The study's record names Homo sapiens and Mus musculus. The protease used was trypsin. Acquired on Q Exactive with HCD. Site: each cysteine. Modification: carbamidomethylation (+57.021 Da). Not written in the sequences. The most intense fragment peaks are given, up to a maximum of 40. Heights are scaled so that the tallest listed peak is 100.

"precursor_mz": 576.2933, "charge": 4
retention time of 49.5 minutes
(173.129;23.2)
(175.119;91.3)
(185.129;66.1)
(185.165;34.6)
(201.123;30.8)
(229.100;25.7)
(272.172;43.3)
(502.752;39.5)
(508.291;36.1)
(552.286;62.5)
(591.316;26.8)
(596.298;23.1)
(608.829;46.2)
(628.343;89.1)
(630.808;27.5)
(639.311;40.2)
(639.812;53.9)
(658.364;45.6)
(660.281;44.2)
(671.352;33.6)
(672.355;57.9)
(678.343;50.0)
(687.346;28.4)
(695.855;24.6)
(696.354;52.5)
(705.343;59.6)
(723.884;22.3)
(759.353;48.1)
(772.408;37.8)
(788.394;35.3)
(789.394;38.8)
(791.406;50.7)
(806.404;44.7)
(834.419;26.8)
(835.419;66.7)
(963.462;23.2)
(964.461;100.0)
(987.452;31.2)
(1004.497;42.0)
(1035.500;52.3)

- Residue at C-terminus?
  R = arginine.

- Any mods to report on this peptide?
  No, none to report.

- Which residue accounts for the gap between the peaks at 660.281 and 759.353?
  Between the peaks lies a gap of 99.072, matching valine (V), for which the residue mass is 99.068.

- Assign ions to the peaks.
  y1 175.119, y9++ 502.752, y10++ 552.286, y11++ 608.829, y12++ 658.364, b6 660.281, b13++ 678.343, y6 705.343, y13++ 723.884, b7 759.353, y14++ 772.408, b9 987.452, y9 1004.497

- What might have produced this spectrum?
  VKDSDDVPMVLVGNKCDLAAR
Assignment confidence: near certain

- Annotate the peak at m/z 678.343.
  Ion: b13++. m/z: 678.343. Corresponds to the first 13 residues (VKDSDDVPMVLVG), charge 2+.